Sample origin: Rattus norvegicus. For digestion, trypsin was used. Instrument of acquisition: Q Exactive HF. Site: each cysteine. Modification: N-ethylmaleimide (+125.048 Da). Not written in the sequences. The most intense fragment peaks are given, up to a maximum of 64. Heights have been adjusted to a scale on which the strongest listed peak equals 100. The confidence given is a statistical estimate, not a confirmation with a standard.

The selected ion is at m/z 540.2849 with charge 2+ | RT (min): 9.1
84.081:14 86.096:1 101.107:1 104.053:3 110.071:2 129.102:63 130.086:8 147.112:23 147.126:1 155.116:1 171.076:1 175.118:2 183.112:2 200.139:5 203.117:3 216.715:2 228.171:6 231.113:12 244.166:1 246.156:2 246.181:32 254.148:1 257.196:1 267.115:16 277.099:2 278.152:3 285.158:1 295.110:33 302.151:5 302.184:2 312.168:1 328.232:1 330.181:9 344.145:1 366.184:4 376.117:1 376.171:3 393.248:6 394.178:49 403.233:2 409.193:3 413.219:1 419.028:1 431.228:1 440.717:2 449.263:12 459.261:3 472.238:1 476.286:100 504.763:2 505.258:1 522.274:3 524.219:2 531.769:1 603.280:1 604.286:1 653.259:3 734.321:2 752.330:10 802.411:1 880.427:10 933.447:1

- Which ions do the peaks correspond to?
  {"y1 +K": 147.112, "y2 +M": 278.152, "y3 +M": 409.193, "y4 +D": 524.219, "y5 +E": 653.259, "y6 +V": 752.330, "y7 +K": 880.427, "y7^2": 440.717, "y8^2 +K": 504.763, "b2 +AK": 200.139, "b3 +K": 328.232, "b7": 802.411, "b8 +M": 933.447, "y1-H2O": 129.102, "y1-NH3": 130.086, "y6-H2O": 734.321, "b2-NH3": 183.112, "precursor-NH3^2": 531.769, "imm(K-NH3)": 84.081, "imm(K)": 101.107, "imm(M)": 104.053}

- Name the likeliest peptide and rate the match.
  AKKVEDMMK
Match confidence: 0.99

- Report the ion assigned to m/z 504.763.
  You are looking at y8^2 at m/z 504.763, which corresponds to the last 8 residues (KKVEDMMK), charge 2+.

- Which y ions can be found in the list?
  y1, y2, y3, y4, y5, y6, y7 and y8.

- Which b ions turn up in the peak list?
  b2, b3, b7 and b8.

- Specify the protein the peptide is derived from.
  Elongation factor 2 (Eef2, P05197), residues 250 to 258.